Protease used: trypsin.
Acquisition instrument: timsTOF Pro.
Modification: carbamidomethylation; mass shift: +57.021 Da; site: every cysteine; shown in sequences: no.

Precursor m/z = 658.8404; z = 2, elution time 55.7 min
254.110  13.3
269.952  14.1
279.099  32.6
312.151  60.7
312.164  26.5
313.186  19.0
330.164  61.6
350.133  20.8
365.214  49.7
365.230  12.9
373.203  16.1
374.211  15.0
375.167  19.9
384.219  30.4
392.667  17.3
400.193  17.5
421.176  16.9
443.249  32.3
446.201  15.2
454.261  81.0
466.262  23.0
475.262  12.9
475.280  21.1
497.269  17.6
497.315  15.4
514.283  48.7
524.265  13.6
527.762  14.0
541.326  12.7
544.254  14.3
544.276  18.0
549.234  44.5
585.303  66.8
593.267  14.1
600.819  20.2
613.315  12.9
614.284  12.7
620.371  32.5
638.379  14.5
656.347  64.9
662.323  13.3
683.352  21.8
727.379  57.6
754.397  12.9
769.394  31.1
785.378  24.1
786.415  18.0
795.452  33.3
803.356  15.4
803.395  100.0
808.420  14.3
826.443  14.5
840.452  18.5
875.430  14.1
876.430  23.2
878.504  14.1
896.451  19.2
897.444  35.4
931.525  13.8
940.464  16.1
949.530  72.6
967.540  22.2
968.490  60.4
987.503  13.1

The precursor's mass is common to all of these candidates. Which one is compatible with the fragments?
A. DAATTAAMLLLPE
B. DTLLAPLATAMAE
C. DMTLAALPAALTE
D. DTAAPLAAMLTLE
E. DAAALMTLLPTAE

DTLLAPLATAMAE (B).

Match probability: 99%
Assignments:
y_3	350.133
y_4	421.176
y_6	593.267
y_8	803.395
y_10	987.503
b_3	330.164
b_4	443.249
b_5	514.283
b_8	795.452
b_10	967.540
y_8-H2O	785.378
b_3-H2O	312.151
b_9-H2O	878.504
b_10-H2O	949.530
internal-ATAM	375.167
internal-PLATA	454.261
internal-PLATAM	585.303